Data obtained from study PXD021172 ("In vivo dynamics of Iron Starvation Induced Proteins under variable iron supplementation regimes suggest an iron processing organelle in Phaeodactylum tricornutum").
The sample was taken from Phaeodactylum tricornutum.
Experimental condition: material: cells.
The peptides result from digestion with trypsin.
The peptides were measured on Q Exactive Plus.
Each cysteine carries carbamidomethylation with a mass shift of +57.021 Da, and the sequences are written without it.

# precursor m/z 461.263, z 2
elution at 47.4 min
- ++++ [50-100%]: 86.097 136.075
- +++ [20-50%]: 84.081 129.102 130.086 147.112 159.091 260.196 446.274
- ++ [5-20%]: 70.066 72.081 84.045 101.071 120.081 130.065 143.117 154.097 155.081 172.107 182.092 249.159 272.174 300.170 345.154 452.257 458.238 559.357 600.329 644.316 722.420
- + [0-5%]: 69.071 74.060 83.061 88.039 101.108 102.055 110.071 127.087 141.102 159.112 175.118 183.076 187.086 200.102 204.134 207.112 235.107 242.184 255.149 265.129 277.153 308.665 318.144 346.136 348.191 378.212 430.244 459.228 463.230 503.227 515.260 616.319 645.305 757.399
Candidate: QAYLWLK
Certainty: firm
Runners-up: -
Modified residues: none | Chemical formula: C46H68N10O10 | Calculated mass: 920.5120 Da | Matched intensity: 78% | Protein: dolichyl-diphosphooligosaccharide--protein glycotransferase (PHATRDRAFT_55197, B7GE38) | Location: 557-563 | Organism: Phaeodactylum tricornutum | Precursor neutral mass: 920.511 Da | Order taken from the database: Q1-A2
Explained peaks: L/I immonium = 86.097, Y immonium = 136.075, y1 = 147.112, y1-H2O = 129.102, K-NH3 immonium = 84.081, y2 = 260.196, y1-NH3 = 130.086, W immonium = 159.091, y3 = 446.274, b4-H2O = 458.238, internal LW = 300.170, precursor-H2O++ = 452.257, Q-NH3 immonium = 84.045, b2-H2O = 182.092, a1 = 101.071, y4 = 559.357, internal LW-CO = 272.174, b3-H2O = 345.154, y5 = 722.420, a2 = 172.107, internal YL-CO = 249.159, b5-H2O = 644.316, internal YLW = 463.230, b2-NH3 = 183.076, y2-H2O = 242.184, b2 = 200.102, internal YL = 277.153, b5-NH3 = 645.305, b3-NH3 = 346.136, K immonium = 101.108, internal AY-CO = 207.112, b6-H2O = 757.399, internal AY = 235.107, internal AYL = 348.191